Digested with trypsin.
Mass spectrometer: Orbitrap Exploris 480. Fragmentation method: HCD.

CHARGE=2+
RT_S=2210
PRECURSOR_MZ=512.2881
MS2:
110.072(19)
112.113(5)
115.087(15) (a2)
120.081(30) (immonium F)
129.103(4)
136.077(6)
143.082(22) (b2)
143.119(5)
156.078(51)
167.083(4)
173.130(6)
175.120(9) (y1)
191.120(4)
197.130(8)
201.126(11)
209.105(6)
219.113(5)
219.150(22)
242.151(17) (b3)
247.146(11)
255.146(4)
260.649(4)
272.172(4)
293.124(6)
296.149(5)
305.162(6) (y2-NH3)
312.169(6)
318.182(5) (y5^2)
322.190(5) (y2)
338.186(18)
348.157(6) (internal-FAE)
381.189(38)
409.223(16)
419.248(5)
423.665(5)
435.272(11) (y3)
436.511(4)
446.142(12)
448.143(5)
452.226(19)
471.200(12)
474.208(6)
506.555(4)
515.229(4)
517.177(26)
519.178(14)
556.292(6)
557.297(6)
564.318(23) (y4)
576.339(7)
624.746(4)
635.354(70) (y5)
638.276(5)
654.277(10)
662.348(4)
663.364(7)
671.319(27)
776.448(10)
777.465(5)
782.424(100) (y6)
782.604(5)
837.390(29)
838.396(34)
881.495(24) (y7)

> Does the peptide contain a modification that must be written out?
No, nothing to report.

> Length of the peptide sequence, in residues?
Residues: 9.

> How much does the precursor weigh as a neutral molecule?
From (m/z − 1.00728) × 2 we get 1022.562 Da.

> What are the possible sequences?
AAVFAEIFR
Confidence in the match: very high

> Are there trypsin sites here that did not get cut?
No site was missed.

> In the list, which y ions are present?
y1, y2, y3, y4, y5, y6 and y7.